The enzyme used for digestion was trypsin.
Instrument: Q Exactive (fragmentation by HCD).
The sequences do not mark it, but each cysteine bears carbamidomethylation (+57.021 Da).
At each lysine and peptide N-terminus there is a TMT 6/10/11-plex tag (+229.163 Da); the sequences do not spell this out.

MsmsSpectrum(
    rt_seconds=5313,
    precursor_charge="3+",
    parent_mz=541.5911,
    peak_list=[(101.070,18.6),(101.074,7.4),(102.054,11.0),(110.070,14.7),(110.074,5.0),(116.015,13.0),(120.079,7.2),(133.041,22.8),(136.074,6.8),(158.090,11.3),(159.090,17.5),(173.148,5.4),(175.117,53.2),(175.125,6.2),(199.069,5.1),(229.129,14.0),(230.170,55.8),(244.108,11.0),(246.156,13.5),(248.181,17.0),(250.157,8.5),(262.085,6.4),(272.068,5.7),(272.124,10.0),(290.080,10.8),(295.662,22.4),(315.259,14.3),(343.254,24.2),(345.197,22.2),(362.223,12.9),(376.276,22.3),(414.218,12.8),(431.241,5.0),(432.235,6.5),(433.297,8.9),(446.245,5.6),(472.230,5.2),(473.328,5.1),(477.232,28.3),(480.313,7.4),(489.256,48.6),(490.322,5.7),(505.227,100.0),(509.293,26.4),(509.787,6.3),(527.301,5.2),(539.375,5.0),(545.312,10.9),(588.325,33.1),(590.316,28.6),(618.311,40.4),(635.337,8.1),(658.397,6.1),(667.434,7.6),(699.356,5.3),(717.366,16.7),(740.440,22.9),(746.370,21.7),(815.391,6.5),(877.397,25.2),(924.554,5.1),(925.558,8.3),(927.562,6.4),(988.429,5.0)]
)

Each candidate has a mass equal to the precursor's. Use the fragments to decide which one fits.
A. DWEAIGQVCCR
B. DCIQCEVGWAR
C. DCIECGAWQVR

Select B (DCIQCEVGWAR). Matched b and y fragment ions: 2 for A, 11 for B and 5 for C.

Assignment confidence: almost certain
Peak annotations: 101.070 imm Q, 102.054 imm E, 133.041 imm C(cam), 158.090 y1-17, 159.090 imm W, 175.117 y1, 229.129 y2-17, 230.170 whole tag, 244.108 int(GW), 246.156 y2, 262.085 int(CE-28), 272.068 int(CE-18), 290.080 int(CE), 345.197 b1, 432.235 y3, 472.230 y4-17, 477.232 a2, 489.256 y4, 505.227 b2, 588.325 y5, 590.316 a3, 618.311 b3, 699.356 y6-18, 717.366 y6, 746.370 b4, 877.397 y7, 988.429 y8-17